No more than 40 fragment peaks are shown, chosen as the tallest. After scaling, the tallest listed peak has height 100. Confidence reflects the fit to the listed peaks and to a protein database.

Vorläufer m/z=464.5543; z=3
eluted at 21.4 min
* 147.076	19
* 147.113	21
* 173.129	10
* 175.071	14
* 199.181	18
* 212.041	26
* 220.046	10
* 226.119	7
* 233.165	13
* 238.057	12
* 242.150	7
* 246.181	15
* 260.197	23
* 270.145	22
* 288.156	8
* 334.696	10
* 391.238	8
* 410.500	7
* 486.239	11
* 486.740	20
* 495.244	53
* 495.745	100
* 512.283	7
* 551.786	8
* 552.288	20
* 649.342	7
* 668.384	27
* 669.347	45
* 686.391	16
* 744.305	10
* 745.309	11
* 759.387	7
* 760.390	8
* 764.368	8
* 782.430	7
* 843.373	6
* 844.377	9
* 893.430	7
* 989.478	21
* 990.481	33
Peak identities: no assignments
Best match: no reliable match

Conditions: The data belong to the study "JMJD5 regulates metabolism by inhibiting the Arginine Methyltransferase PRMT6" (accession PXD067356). The study's record names Homo sapiens and Mus musculus. Recorded for this sample: genotype: JMJD5 catalytically dead mutant. Cleaved with trypsin. The instrument in this experiment was Orbitrap Fusion Lumos; ions were fragmented by HCD.